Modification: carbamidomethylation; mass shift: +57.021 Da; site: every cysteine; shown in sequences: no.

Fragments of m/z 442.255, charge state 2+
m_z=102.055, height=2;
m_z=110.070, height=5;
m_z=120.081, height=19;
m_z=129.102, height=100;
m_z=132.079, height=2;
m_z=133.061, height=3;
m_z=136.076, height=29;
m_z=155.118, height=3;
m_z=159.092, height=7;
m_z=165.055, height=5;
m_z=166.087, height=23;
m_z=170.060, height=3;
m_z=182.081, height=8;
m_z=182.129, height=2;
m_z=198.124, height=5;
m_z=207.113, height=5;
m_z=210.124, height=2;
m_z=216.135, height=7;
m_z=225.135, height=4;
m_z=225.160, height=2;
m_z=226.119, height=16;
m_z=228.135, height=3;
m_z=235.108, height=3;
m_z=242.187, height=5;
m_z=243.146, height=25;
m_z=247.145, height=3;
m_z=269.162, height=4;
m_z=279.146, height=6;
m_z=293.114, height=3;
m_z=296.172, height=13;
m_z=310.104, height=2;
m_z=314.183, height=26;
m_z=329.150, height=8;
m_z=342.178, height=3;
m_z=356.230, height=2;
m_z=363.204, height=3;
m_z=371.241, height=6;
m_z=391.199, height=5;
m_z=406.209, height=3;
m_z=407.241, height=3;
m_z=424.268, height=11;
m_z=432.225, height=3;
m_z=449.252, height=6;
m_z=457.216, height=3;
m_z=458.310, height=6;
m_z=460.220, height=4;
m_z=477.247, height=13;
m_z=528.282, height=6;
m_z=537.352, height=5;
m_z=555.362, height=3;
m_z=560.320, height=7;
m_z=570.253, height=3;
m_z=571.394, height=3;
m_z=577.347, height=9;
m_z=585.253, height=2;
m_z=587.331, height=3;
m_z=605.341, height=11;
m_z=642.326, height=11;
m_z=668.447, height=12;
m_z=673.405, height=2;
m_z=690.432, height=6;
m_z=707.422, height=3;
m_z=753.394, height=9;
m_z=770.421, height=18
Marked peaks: 120.08 = imm. F, 136.08 = imm. Y, 166.09 = y_1, 225.16 = b_2-NH3, 242.19 = b_2, 314.18 = internal-NKA, 329.15 = y_2, 356.23 = b_3, 363.20 = internal-KAY, 371.24 = internal-KNK, 477.25 = internal-NKAY, 528.28 = y_4, 537.35 = b_5-H2O, 555.36 = b_5, 642.33 = y_5, 753.39 = y_6-NH3, 770.42 = y_6
ID: IKNKAYF
Confidence: very strong
Other candidates: -
Monoisotopic mass: 882.4963 Da
Matched intensity: 35%
Protein: Large ribosomal subunit protein uL18 (rpl-5, P49405)
Peptide ends: one end was not made by the enzyme

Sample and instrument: The biological material was derived from Caenorhabditis elegans. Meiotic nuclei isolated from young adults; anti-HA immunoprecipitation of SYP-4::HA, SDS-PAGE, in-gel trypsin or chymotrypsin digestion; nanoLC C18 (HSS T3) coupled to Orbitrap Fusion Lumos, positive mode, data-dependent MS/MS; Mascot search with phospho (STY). Digestion was done with chymotrypsin.